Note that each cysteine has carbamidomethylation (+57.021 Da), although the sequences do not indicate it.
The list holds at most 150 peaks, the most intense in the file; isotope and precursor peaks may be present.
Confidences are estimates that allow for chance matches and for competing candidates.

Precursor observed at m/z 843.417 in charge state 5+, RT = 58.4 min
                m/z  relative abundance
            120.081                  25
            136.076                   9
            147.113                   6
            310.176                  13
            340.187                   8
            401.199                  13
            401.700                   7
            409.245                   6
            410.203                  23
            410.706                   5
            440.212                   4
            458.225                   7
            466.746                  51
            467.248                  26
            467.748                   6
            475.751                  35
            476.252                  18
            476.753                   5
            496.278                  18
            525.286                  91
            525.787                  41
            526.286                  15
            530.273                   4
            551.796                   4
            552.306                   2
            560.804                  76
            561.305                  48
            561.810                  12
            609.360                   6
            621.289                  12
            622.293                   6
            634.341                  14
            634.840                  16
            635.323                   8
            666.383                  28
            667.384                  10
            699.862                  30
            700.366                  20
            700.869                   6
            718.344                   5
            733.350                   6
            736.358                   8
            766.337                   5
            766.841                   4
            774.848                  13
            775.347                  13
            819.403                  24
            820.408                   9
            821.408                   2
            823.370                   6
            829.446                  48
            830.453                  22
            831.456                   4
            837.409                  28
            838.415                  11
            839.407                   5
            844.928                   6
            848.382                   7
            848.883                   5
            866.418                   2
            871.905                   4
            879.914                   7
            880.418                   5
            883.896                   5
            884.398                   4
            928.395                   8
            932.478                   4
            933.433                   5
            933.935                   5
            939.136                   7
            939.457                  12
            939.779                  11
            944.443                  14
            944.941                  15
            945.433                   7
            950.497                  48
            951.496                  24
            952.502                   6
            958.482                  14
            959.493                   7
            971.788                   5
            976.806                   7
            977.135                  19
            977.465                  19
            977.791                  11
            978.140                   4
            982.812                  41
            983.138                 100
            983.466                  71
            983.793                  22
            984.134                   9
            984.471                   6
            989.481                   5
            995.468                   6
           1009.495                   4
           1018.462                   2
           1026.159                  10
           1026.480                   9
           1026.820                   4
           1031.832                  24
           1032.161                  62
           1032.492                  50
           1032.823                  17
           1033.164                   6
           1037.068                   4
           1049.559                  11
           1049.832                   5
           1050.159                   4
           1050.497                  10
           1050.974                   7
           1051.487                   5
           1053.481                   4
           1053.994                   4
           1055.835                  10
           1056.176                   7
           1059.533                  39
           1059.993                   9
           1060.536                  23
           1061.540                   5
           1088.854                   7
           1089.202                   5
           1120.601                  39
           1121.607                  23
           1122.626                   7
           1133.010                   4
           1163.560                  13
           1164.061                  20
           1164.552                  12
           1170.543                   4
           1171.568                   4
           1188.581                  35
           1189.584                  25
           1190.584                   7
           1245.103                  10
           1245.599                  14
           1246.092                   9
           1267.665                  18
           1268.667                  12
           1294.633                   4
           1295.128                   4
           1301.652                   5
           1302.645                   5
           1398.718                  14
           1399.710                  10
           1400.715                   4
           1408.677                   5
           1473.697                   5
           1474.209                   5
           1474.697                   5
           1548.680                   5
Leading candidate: RYSDLTTLVAFPSSSVYPTKDEENNPLETEYGLSVYK
Confidence in the match: 99%
Calculated mass: 4212.0427 Da
Share of listed intensity explained: 79%
Taxon: Homo sapiens
Measured neutral mass: 4212.049 Da
Assignments: 983.138 y(26)+++ isotope, 525.286 b(9)++, 560.804 b(10)++, 983.466 y(26)+++ 2nd isotope, 1032.161 y(27)+++ isotope, 466.746 b(8)-H2O++, 1032.492 y(27)+++ 2nd isotope, 950.497 b(8)+, 561.305 b(10)++ isotope, 829.446 y(7)+, 525.787 b(9)++ isotope, 982.812 y(26)+++, 1120.601 b(10)+, 1059.533 y(9)+, 475.751 b(8)++, 1188.581 y(10)+, 699.862 y(12)++, 837.409 b(7)+, 666.383 y(6)+, 467.248 b(8)-H2O++ isotope, 1189.584 y(10)+ isotope, 120.081 imm. F, 1031.832 y(27)+++, 819.403 b(7)-H2O+, 951.496 b(8)+ isotope, 1121.607 b(10)+ isotope, 410.203 b(7)-H2O++, 1060.536 y(9)+ isotope, 983.793 y(26)+++ 3rd isotope, 830.453 y(7)+ isotope, 700.366 y(12)++ isotope, 1164.061 y(20)++ isotope, 496.278 y(4)+, 1267.665 b(11)+, 476.252 b(8)++ isotope, 1032.823 y(27)+++ 3rd isotope, 634.840 b(11)++ isotope, 526.286 b(9)++ 2nd isotope, 958.482 y(8)+, 634.341 b(11)++, 1245.599 y(21)++ isotope, 1398.718 y(12)+, 1163.560 y(20)++, 310.176 y(2)+, 621.289 internal PSSSVY, 561.810 b(10)++ 2nd isotope, 1268.667 b(11)+ isotope, 838.415 b(7)+ isotope, 1049.559 b(9)+, 1245.103 y(21)++, 1399.710 y(12)+ isotope, 667.384 y(6)+ isotope, 1246.092 y(21)++ 2nd isotope, 820.408 b(7)-H2O+ isotope, 136.076 imm. Y, 736.358 b(6)+, 340.187 internal PLE, 635.323 b(5)+, 458.225 internal PSSSV, 959.493 y(8)+ isotope, 1190.584 y(10)+ 2nd isotope, 952.502 b(8)+ 2nd isotope, 609.360 y(5)+, 147.113 y(1)+, 467.748 b(8)-H2O++ 2nd isotope, 409.245 y(3)+, 700.869 y(12)++ 2nd isotope, 622.293 internal PSSSVY isotope, 1473.697 y(26)++, 410.706 b(7)-H2O++ isotope, 1061.540 y(9)+ 2nd isotope, 1301.652 y(11)+, 1474.209 y(26)++ isotope, 718.344 b(6)-H2O+, 476.753 b(8)++ 2nd isotope, 1302.645 y(11)+ isotope, 530.273 y(9)++, 1295.128 y(22)++ isotope, 1294.633 y(22)++, 831.456 y(7)+ 2nd isotope, 1400.715 y(12)+ 2nd isotope, 551.796 b(10)-H2O++, 932.478 b(8)-H2O+, 1171.568 y(10)-NH3+, 821.408 b(7)-H2O+ 2nd isotope

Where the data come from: Biological source: Homo sapiens. Cleaved with trypsin. The spectra were recorded with HCD fragmentation.